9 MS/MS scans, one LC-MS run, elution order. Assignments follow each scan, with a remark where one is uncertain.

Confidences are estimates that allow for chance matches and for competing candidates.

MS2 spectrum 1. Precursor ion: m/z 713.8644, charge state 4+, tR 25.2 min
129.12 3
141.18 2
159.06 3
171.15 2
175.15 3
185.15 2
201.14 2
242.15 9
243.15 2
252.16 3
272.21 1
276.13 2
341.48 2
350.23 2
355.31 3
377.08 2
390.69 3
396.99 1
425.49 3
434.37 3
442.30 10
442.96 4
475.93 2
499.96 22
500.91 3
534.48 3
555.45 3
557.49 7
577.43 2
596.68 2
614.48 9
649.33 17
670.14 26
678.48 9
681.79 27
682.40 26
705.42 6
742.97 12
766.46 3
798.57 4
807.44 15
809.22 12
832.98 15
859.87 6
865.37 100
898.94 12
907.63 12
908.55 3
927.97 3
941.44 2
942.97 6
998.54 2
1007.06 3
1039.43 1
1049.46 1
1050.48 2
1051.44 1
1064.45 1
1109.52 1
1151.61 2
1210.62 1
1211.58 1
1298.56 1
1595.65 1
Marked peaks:
- y1, 175.15
- y6++, 350.23
- y8++, 442.30
- y9++, 499.96
- y10++, 557.49
- y11++, 614.48
- y12++, 678.48
- y13++, 742.97
- y14++, 807.44
- y16++, 907.63
- y17++, 942.97
- y18++, 1007.06
- y20+++, 766.46
- y21+++, 809.22
- y22+++, 832.98
- y23+++, 865.37
- b2, 159.06
- y6-NH3, 682.40
- y14-H2O++, 798.57
- b3-H2O, 242.15
Top candidate: ASTPAQRQQASLEEQNN[Deamidated]DALSPAIRR (high)
Chemical formula: C116H194N40O44; Mass error: +3.9 ppm; Bonds covered: 17 of 25

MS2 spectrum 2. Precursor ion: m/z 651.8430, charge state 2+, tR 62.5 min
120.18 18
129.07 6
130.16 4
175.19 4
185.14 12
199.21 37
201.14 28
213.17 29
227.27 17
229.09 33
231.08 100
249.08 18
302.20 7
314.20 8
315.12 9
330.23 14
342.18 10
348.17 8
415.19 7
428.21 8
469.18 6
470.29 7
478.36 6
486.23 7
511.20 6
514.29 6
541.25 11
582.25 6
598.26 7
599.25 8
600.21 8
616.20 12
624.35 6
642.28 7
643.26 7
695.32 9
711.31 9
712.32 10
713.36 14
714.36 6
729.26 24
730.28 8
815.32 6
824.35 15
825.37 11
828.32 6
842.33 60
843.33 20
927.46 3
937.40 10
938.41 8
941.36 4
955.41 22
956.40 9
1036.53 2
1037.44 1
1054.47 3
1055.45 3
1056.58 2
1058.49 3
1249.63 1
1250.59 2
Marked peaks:
- y1, 120.18
- y2, 249.08
- y3, 348.17
- b2, 227.27
- b3, 342.18
- b4, 470.29
- b5, 541.25
- b6, 642.28
- b7, 713.36
- b8, 842.33
- b9, 955.41
- b10, 1054.47
- y2-H2O, 231.08
- y3-H2O, 330.23
- y8-H2O, 815.32
- y10-H2O, 1058.49
- b6-H2O, 624.35
- b7-H2O, 695.32
- b8-H2O, 824.35
- b9-H2O, 937.40
- b10-H2O, 1036.53
- a2, 199.21
- a3, 314.20
- a9, 927.46
- b7 isotope, 714.36
- b8 isotope, 843.33
- b9 isotope, 956.40
Top candidate: LIDQATAEIVET (very high)
Chemical formula: C56H95N13O22; Mass error: -0.0 ppm; Bonds covered: 10 of 11

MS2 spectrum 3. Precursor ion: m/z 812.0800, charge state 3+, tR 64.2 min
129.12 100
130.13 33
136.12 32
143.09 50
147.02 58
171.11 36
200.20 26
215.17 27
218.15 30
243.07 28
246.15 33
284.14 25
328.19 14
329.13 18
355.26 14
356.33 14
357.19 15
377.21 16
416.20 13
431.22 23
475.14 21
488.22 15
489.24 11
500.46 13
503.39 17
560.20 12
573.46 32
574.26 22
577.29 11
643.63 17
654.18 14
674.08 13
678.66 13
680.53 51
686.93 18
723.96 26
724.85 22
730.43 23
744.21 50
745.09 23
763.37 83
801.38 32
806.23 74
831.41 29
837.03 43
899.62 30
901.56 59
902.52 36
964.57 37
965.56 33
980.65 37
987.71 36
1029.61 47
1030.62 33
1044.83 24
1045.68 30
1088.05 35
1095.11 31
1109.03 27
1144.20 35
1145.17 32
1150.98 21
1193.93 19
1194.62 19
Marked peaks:
- y1, 147.02
- y2, 218.15
- y4, 475.14
- y11++, 680.53
- y13++, 801.38
- y14++, 837.03
- y17++, 1029.61
- y17+++, 686.93
- y20++, 1144.20
- b4, 377.21
- b12++, 643.63
- b17++, 980.65
- b17+++, 654.18
- b18++, 1044.83
- b19++, 1109.03
- y1-H2O, 129.12
- y2-H2O, 200.20
- y3-H2O, 328.19
- y3-NH3, 329.13
- b5-H2O, 488.22
- y20+++ or b20+++, 763.37
- p-H2O+++, 806.23
Top candidate: FGGN[Deamidated]EKQALELPRELFEEQAK (high); else FGGNEKQ[Deamidated]ALELPRELFEEQAK (very low)
Chemical formula: C108H168N28O36; Mass error: +0.2 ppm; Bonds covered: 10 of 20

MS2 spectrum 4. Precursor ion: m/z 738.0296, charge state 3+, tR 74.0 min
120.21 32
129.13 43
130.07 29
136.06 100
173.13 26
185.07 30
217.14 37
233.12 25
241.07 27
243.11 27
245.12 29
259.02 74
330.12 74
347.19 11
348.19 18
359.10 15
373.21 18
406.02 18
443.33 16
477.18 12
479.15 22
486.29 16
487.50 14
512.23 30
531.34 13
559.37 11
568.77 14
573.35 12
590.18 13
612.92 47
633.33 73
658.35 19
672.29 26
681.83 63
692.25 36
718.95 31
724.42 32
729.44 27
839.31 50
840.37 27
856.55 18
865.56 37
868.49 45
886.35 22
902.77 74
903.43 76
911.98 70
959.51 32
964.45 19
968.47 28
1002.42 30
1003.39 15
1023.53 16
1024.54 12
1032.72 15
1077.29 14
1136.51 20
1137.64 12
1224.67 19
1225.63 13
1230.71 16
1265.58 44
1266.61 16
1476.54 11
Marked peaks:
- y4, 477.18
- b4, 486.29
- b6, 672.29
- b8, 886.35
- b9, 1023.53
- b9++, 512.23
- b10, 1136.51
- b10++, 568.77
- b11, 1265.58
- b11++, 633.33
- b12++, 681.83
- b15++, 868.49
- b16++, 911.98
- b17++, 968.47
- b13-H2O++, 729.44
- b17-H2O++, 959.51
- Y immonium, 136.06
- b9 isotope, 1024.54
- b10 isotope, 1137.64
- b11 isotope, 1266.61
Top candidate: VRDDAN[Deamidated]TLHIEPLPYSLEE (high)
Chemical formula: C97H150N24O35; Mass error: -1.2 ppm; Bonds covered: 10 of 18

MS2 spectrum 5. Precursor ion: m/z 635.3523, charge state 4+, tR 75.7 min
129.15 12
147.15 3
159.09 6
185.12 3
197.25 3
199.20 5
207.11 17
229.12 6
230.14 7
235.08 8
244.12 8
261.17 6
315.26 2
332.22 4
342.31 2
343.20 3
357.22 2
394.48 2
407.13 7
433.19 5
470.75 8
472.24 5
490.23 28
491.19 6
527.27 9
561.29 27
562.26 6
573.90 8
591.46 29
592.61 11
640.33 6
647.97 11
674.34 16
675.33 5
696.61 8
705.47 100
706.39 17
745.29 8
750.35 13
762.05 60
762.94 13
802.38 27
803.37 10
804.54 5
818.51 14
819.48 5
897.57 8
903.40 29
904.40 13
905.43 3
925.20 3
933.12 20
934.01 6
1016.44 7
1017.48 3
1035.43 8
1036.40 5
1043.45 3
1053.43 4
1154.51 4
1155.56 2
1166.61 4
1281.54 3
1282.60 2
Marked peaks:
- y1, 147.15
- y2, 261.17
- y3, 332.22
- y4, 433.19
- y5, 490.23
- y6, 561.29
- y7, 674.34
- y8, 745.29
- y9, 802.38
- y10, 903.40
- y11, 1016.44
- b10++, 527.27
- b11++, 591.46
- b12++, 647.97
- b13++, 705.47
- b13+++, 470.75
- b14++, 762.05
- b15++, 818.51
- b17++, 897.57
- b18++, 933.12
- y1-H2O, 129.15
- y5-H2O, 472.24
- b10-H2O, 1035.43
- y5 isotope, 491.19
- y6 isotope, 562.26
- y7 isotope, 675.33
- y9 isotope, 803.37
- y10 isotope, 904.40
- y11 isotope, 1017.48
Top candidate: KN[Deamidated]GLRVTPADQIDIITGALAGTANK (high)
Chemical formula: C109H188N32O37; Mass error: -0.5 ppm; Bonds covered: 15 of 24

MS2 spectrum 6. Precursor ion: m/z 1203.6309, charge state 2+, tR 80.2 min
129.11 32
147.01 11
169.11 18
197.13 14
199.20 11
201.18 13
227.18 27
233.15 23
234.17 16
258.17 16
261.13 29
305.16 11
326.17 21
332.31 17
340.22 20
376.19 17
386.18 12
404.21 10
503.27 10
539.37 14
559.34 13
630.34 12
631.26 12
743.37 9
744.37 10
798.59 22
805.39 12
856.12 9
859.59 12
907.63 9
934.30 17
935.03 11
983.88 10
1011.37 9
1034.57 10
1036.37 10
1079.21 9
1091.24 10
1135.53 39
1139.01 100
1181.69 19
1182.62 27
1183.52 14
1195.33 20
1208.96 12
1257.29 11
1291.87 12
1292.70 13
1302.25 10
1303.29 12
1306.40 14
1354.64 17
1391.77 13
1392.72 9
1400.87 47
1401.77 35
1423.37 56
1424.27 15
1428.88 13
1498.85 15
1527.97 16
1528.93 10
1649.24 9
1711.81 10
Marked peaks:
- y1, 147.01
- y2, 234.17
- y3, 305.16
- y4, 376.19
- y5, 539.37
- y16++, 798.59
- y17++, 856.12
- b2, 227.18
- b3, 340.22
- y1-H2O, 129.11
- a2, 199.20
Top candidate: ILIIGSVN[Deamidated]GDRMPVAGMAAYAASK (low)

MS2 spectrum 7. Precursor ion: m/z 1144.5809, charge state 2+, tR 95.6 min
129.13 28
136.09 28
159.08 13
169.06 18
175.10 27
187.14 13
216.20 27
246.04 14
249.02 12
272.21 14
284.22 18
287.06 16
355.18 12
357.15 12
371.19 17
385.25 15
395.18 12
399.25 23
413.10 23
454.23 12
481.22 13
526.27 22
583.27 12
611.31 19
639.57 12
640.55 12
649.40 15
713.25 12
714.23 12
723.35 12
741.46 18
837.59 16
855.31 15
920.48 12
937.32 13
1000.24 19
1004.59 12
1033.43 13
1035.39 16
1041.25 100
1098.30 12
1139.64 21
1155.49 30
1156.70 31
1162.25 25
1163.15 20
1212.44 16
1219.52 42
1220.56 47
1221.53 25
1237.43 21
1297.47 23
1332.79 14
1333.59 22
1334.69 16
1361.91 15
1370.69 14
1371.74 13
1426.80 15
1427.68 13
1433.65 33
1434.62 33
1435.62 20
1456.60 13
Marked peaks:
- y1, 175.10
- y2, 246.04
- y9, 1033.43
- y11, 1219.52
- y13, 1433.65
- b2, 216.20
- b7, 741.46
- b4-NH3, 395.18
- b5-H2O, 481.22
- b6-NH3, 611.31
- b7-H2O, 723.35
- a7, 713.25
- y13 isotope, 1434.62
Top candidate: NTPVSELITLGENM[Oxidation]GLENLAR with an M+1 precursor (moderate); else NTPVSELITLGENM[Oxidation]GLEN[Deamidated]LAR (very low)

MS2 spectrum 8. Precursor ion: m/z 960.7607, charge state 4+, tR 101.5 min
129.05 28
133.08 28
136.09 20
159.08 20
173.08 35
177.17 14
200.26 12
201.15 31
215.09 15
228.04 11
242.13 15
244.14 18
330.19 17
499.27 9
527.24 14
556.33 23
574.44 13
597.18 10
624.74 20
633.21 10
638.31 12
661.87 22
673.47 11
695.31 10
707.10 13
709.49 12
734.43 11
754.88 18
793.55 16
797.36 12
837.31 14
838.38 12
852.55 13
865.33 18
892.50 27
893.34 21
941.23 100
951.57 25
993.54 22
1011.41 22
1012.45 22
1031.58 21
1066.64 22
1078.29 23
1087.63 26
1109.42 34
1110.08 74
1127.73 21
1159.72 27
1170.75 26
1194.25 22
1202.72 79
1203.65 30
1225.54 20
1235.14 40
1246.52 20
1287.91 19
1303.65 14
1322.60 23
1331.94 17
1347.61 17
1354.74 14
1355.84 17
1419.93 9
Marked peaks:
- y12, 1347.61
- y20++, 1109.42
- y22++, 1202.72
- y33+++, 1170.75
- b2, 201.15
- b3, 330.19
- b9, 951.57
- b12++, 633.21
- b13, 1322.60
- b13++, 661.87
- b24++, 1246.52
- y1-H2O, 129.05
- a2, 173.08
- y24++ or b25-NH3++, 1287.91
Top candidate: SIEPLKVALQDAGLSVSDIDDVILVGGQTRMPM[Oxidation]VQK with an M+1 precursor (low); else SIEPLKVALQDAGLSVSDIDDVILVGGQTRMPM[Oxidation]VQ[Deamidated]K (very low); else SIEPLKVALQDAGLSVSDIDDVILVGGQ[Deamidated]TRMPM[Oxidation]VQK (very low); else SIEPLKVALQDAGLSVSDIDDVILVGGQTRM[Oxidation]PMVQ[Deamidated]K (very low)

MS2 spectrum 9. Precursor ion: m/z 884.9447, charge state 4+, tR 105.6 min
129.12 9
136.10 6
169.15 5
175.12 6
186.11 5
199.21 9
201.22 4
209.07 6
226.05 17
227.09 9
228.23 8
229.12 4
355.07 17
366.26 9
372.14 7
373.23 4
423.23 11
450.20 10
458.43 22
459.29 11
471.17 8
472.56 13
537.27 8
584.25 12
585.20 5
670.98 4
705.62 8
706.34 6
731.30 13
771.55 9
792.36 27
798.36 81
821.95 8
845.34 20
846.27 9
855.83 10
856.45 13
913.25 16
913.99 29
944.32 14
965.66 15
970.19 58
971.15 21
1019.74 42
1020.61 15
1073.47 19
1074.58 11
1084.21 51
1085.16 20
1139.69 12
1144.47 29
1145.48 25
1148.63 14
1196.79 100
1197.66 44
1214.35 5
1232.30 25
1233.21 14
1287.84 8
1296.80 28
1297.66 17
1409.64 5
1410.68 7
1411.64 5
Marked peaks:
- y1, 175.12
- y16++, 970.19
- y17++, 1019.74
- y18++, 1084.21
- y20++, 1196.79
- y20+++, 798.36
- y21++, 1232.30
- y21+++, 821.95
- y22++, 1296.80
- b2, 209.07
- b3, 372.14
- b4, 471.17
- b5, 584.25
- b6, 731.30
- b6++, 366.26
- b7, 845.34
- b7++, 423.23
- b8, 944.32
- b9, 1073.47
- b9++, 537.27
- b10, 1144.47
- y22-H2O++, 1287.84
- b15++ or y14++, 855.83
- b16++ or y15++, 913.25
- Y immonium, 136.10
- b5 isotope, 585.20
- b7 isotope, 846.27
- b9 isotope, 1074.58
- b10 isotope, 1145.48
Top candidate: AHYVLM[Oxidation]NVEAPQEVIDELETTFRFNDAVIR with an M+1 precursor (low); else AHYVLM[Oxidation]NVEAPQEVIDELETTFRFN[Deamidated]DAVIR (very low)

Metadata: Digestion enzyme: trypsin. Fragmentation by HCD; spectra measured on Orbitrap Fusion. Expect fragment mass errors of up to 0.5 m/z.